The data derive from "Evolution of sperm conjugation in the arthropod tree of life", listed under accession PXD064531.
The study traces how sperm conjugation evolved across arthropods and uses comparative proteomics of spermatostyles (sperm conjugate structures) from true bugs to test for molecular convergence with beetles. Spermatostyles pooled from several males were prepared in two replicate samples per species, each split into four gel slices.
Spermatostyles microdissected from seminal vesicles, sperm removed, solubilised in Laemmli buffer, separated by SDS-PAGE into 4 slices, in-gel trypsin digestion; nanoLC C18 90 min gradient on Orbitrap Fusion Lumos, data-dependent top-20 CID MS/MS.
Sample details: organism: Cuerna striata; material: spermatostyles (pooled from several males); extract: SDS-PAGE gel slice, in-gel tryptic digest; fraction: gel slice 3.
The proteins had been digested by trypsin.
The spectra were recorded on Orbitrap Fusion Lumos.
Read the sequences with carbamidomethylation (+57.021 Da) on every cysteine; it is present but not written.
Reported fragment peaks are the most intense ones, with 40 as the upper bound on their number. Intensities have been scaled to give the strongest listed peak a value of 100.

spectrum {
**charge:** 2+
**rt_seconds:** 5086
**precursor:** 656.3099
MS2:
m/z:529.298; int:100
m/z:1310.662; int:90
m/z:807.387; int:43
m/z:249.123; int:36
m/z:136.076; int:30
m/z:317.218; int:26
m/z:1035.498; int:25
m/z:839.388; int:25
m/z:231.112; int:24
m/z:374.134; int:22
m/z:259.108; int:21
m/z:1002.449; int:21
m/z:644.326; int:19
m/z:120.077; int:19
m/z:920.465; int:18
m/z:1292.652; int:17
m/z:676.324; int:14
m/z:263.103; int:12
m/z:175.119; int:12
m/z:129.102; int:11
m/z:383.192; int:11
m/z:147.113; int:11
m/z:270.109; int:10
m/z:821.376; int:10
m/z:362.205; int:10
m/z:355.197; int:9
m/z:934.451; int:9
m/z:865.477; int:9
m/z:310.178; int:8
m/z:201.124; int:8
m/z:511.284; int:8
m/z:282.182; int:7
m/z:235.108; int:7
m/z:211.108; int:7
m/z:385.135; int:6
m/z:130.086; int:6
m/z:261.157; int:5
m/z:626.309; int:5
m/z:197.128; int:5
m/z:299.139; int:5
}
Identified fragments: 147.11 -> y1, 317.22 -> y3, 529.30 -> y5, 644.33 -> y6, 807.39 -> y7, 920.47 -> y8, 1035.50 -> y9, 129.10 -> y1-18, 130.09 -> y1-17, 511.28 -> y5-18, 626.31 -> y6-18, 259.11 -> b2-18, 374.13 -> b3-18, 249.12 -> a2, 235.11 -> int FD-28, 263.10 -> int FD, 270.11 -> int PDG, 383.19 -> int PDGL, 385.14 -> int DPDG, 136.08 -> immonium Y
Candidate: EFDLYDPDGLK
Estimated confidence: 99%
Molecular formula: C60H86N12O21 | Precursor mass error: +1.7 ppm | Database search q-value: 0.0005